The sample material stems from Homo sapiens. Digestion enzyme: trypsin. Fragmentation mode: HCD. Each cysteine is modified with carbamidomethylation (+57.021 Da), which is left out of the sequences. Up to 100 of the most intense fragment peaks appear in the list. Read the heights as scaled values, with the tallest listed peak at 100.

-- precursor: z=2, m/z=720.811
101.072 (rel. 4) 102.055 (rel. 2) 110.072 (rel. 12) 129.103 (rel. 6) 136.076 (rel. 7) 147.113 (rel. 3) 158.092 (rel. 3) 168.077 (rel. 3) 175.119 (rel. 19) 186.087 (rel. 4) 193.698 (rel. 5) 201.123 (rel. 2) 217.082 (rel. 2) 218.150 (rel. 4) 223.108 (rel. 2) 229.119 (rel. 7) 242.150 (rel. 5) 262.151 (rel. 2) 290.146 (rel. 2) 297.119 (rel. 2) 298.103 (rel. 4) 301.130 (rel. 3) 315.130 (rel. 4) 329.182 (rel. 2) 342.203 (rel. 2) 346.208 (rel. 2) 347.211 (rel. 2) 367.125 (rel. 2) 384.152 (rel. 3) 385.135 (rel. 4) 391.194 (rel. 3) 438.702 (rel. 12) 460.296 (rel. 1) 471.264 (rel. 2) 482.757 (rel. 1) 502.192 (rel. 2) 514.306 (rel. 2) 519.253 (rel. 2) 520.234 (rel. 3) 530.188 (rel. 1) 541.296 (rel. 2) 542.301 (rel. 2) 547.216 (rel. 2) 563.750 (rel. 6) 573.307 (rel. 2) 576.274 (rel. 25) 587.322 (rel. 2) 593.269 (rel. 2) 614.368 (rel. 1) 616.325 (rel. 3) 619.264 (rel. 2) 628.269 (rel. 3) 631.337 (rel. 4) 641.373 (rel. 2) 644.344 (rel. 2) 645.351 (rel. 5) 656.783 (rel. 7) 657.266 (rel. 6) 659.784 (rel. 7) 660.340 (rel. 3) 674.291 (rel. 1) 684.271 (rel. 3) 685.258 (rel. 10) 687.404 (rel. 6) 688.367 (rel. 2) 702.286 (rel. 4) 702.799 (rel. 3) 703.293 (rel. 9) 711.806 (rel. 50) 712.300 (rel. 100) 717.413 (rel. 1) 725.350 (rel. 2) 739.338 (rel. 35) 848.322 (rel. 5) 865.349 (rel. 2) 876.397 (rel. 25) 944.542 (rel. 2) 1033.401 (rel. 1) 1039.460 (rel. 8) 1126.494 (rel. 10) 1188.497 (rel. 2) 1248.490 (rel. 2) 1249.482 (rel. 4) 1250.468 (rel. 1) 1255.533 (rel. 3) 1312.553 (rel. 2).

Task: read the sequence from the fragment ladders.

The precursor, m/z 720.811 with charge state 2+, has neutral mass 1439.607 Da.

y fragments, read from the C-terminus, starting with one water and one proton (19.018):
y1 175.119: +156.101 = R
y2 290.146: +115.027 = D
y3 391.194: +101.048 = T
y4 519.253: +128.059 = Q
y5 576.274: +57.021 = G
y6 739.338: +163.064 = Y
y7 876.397: +137.059 = H
y8 1039.460: +163.063 = Y
y9 1126.494: +87.034 = S
y10 1255.533: +129.039 = maybe E
y11 1312.553: +57.020 = G
Difference between MH+ and the last y ion: 128.06 = Q

For the b series, read from the N-terminus and start from a proton (1.007):
b2 186.087: +185.080 = a mass that would fit A + N, or G + Q
b3 315.130: +129.043 = maybe E
b 702.286: +387.156 = a gap of unknown composition
b 865.349: +163.063 = Y

Putting the steps together: QG[129.043 Da]SYHYGQTDR. This is not a full sequence.

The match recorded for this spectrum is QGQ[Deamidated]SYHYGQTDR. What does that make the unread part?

The gap of 129.043 is Q[Deamidated], calculated 129.043.
Whole peptide: calculated 1439.607 Da, measured 1439.607.

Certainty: 0.99
Peak annotations: 101.07 is a1 | 110.07 is imm H | 136.08 is imm Y | 158.09 is a2 | 168.08 is b2-H2O | 175.12 is y1 | 186.09 is b2 | 217.08 is int(Q[Deamidated]S) | 290.15 is y2 | 297.12 is b3-H2O | 298.10 is b3-NH3 | 301.13 is int(YH) | 315.13 is b3 | 384.15 is b4-H2O | 385.14 is b4-NH3 | 391.19 is y3 | 438.70 is y7²⁺ | 519.25 is y4 | 520.23 is y8²⁺ | 547.22 is b5-H2O | 563.75 is y9²⁺ | 576.27 is y5 | 619.26 is y10-H2O²⁺ | 628.27 is y10²⁺ | 656.78 is y11²⁺ | 674.29 is a6 | 684.27 is b6-H2O | 685.26 is b6-NH3 | 702.29 is b6 | 711.81 is precursor-H2O²⁺ | 712.30 is precursor-NH3²⁺ | 739.34 is y6 | 848.32 is b7-NH3 | 865.35 is b7 | 876.40 is y7 | 1033.40 is b9-NH3 | 1039.46 is y8 | 1126.49 is y9 | 1248.49 is b11-H2O | 1249.48 is b11-NH3 | 1255.53 is y10 | 1312.55 is y11